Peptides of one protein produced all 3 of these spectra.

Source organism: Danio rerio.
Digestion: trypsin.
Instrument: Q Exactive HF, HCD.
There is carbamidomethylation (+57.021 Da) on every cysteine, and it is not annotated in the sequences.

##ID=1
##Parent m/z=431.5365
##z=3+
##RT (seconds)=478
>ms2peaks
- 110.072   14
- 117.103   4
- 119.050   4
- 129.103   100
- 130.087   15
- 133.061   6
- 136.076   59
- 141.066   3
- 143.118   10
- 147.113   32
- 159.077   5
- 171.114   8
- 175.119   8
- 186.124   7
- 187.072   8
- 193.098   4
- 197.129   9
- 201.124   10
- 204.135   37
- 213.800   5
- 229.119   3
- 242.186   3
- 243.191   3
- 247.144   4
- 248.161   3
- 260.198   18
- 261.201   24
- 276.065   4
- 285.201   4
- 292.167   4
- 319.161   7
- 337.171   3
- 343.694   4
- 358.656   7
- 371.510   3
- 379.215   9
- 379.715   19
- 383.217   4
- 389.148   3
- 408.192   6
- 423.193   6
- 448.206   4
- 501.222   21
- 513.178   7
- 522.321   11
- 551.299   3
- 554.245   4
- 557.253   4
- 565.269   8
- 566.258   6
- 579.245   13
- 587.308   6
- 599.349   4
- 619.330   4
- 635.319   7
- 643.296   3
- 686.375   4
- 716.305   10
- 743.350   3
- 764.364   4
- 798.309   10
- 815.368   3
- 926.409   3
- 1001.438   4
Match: YKGEVHMEDGK
Confidence in the match: 0.99
Peak annotations:
- 110.072: imm H
- 129.103: y1-H2O
- 130.087: y1-NH3
- 136.076: imm Y
- 147.113: y1
- 186.124: y2-H2O
- 204.135: y2
- 292.167: b2
- 319.161: y3
- 358.656: y6^2
- 408.192: y7^2
- 448.206: y4
- 501.222: y9^2
- 513.178: internal HMED
- 565.269: y10^2
- 579.245: y5
- 716.305: y6
- 815.368: y7
- 926.409: y8-H2O
- 1001.438: y9

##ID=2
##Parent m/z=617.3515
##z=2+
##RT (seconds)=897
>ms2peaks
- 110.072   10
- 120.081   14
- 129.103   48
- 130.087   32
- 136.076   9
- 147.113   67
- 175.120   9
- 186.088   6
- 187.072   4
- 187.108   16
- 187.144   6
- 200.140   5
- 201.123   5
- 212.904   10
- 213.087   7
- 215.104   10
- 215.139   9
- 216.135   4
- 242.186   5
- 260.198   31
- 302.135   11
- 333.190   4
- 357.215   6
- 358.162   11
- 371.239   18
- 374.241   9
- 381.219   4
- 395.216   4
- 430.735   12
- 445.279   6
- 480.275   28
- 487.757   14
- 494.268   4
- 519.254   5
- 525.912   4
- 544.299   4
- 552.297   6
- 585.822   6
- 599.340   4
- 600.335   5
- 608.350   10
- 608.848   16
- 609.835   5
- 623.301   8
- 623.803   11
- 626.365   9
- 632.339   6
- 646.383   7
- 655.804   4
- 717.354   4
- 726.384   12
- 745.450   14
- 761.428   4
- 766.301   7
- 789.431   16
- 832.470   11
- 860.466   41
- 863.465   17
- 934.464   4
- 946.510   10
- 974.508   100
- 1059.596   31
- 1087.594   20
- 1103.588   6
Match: LTRPASYANIK
Confidence in the match: 0.99
Peak annotations:
- 129.103: y1-H2O
- 130.087: y1-NH3
- 136.076: imm Y
- 147.113: y1
- 186.088: internal AN
- 187.144: a2
- 215.139: b2
- 242.186: y2-H2O
- 260.198: y2
- 357.215: y3-NH3
- 371.239: b3
- 374.241: y3
- 395.216: b7^2
- 430.735: b8^2
- 445.279: y4
- 487.757: b9^2
- 544.299: b10^2
- 552.297: y10-NH3^2
- 626.365: b6
- 761.428: a7
- 789.431: b7
- 832.470: a8
- 860.466: b8
- 863.465: y8
- 946.510: a9
- 974.508: b9
- 1059.596: a10
- 1087.594: b10
- 1103.588: y10-NH3

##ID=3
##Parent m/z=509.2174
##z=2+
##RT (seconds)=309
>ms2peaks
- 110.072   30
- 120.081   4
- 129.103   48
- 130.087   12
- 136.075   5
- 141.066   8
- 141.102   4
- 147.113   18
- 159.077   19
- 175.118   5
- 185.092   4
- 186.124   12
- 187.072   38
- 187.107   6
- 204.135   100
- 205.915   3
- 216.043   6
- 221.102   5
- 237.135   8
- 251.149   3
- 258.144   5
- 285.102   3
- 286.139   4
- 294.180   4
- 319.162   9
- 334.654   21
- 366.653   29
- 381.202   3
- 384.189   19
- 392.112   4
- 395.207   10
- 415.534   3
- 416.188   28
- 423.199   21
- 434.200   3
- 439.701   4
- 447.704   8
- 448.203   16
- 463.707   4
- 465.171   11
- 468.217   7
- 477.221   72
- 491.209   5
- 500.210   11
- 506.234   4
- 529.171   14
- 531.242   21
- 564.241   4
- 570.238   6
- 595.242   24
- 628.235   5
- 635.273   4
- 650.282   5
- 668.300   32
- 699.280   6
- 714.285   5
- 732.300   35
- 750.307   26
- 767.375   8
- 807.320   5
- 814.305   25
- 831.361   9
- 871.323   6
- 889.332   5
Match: GEVHM[Oxidation]EDGK
Confidence in the match: 0.99
Peak annotations:
- 110.072: imm H
- 129.103: y1-H2O
- 130.087: y1-NH3
- 147.113: y1
- 159.077: a2
- 186.124: y2-H2O
- 187.072: b2
- 187.107: y2-NH3
- 204.135: y2
- 237.135: internal VH
- 258.144: a3
- 285.102: internal HM[Oxidation]
- 286.139: b3
- 319.162: y3
- 334.654: y6-CH4SO^2
- 366.653: y6^2
- 384.189: y7-CH4SO^2
- 392.112: internal M[Oxidation]ED
- 395.207: a4
- 416.188: y7^2
- 423.199: b4
- 448.203: y4
- 477.221: prec-CH4SO^2
- 500.210: prec-H2O^2
- 506.234: b5-CH4SO
- 529.171: internal HM[Oxidation]ED
- 531.242: y5-CH4SO
- 570.238: b5
- 595.242: y5
- 668.300: y6-CH4SO
- 699.280: b6
- 714.285: y6-H2O
- 732.300: y6
- 750.307: b7-CH4SO
- 767.375: y7-CH4SO
- 814.305: b7
- 831.361: y7
- 871.323: b8

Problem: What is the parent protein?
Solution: Glyceraldehyde-3-phosphate dehydrogenase 2 (gapdh-2, Q5MJ86).

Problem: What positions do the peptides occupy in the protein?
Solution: YKGEVHMEDGK (55-65), GEVHMEDGK (57-65), LTRPASYANIK (249-259).

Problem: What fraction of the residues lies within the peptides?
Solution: Out of 335 residues, 22; that is 7%.